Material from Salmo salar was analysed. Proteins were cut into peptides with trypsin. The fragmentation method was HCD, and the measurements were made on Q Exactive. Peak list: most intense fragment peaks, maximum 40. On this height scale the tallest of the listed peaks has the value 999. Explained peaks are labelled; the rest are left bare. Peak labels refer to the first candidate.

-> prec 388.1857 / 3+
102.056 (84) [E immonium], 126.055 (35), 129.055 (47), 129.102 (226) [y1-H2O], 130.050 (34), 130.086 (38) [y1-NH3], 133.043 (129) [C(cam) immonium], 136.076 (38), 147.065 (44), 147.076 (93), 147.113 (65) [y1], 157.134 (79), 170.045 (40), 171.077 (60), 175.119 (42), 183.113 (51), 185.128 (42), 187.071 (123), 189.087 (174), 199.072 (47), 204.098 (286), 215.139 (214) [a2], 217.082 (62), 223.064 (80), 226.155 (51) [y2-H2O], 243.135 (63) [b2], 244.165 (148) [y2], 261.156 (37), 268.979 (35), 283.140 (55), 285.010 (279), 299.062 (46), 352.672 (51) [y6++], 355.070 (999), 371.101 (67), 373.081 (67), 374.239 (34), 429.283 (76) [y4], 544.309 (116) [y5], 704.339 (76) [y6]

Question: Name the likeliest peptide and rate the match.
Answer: LESEC(cam)N(deam)GKPK (prob. 99%)

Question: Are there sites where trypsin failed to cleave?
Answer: The peptide contains none.

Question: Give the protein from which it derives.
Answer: Cerebellin-2 (LOC123727253, A0ABM3CYA5), residues 81 to 90 (shared; other genes: 1).

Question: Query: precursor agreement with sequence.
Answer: The theoretical value, m/z 388.1851, yields a relative error of +1.4 ppm.